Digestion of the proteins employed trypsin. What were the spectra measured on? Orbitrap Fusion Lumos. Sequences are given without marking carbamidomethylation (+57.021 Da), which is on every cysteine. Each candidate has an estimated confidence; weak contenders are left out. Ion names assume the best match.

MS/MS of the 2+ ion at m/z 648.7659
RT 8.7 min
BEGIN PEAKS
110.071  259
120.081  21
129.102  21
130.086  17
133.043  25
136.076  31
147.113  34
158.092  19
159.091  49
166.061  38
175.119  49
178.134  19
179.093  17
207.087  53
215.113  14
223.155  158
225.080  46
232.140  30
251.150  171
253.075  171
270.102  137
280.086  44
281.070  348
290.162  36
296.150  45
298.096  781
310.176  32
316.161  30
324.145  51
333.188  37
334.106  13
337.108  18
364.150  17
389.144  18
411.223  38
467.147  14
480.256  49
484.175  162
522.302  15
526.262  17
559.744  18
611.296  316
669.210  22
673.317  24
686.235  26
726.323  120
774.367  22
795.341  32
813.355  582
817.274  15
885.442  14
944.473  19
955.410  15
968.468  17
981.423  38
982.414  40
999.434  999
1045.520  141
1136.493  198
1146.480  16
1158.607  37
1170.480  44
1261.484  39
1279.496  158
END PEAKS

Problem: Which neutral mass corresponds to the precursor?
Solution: In daltons, 1295.517, from (m/z − 1.00728) × 2.

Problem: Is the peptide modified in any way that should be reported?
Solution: No modifications to list.

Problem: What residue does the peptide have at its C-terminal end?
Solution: That is arginine (R).

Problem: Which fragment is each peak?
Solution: 110.071 (Imm-H) | 120.081 (Imm-F) | 133.043 (a_1) | 158.092 (y_1-NH3) | 159.091 (Imm-W) | 175.119 (y_1) | 215.113 (y_2-NH3) | 232.140 (y_2) | 270.102 (a_2) | 280.086 (b_2-H2O) | 296.150 (internal-HW-CO) | 298.096 (b_2) | 316.161 (y_3-NH3) | 324.145 (internal-HW) | 333.188 (y_3) | 334.106 (internal-SDM) | 389.144 (internal-WSD) | 480.256 (y_4) | 484.175 (b_3) | 559.744 (y_9-H2O++) | 611.296 (y_5) | 686.235 (b_5) | 726.323 (y_6) | 795.341 (y_7-H2O) | 813.355 (y_7) | 817.274 (b_6) | 981.423 (y_8-H2O) | 982.414 (y_8-NH3) | 999.434 (y_8) | 1136.493 (y_9)

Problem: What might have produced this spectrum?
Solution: {"CHWSDMFTGR": "99%"}

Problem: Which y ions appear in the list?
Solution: y1, y2, y3, y4, y5, y6, y7, y8 and y9.